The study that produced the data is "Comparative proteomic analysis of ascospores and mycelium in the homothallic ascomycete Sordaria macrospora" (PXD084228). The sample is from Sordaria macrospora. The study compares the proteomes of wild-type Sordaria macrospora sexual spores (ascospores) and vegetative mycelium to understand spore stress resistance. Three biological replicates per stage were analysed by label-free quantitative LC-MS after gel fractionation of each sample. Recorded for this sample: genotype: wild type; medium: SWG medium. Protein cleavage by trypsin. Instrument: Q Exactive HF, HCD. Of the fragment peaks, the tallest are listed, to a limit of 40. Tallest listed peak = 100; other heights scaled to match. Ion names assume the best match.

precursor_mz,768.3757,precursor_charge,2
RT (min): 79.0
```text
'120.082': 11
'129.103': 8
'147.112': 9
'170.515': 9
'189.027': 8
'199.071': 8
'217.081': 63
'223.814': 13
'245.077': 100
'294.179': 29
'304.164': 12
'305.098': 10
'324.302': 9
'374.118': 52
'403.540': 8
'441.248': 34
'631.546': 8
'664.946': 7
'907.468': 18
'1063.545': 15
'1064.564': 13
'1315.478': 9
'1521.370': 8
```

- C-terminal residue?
  K, lysine.

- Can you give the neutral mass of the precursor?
  The expression (m/z − 1.00728) × 2 evaluates to 1534.737 Da.

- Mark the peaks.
  147.112: y1 | 294.179: y2 | 441.248: y3 | 907.468: y7 | 245.077: b2 | 374.118: b3 | 129.103: y1-18 | 217.081: a2 | 304.164: int. GFV | 120.082: imm(F)

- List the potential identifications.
  DEEVGVYGFVFFK
How sure: confident
Competing matches: -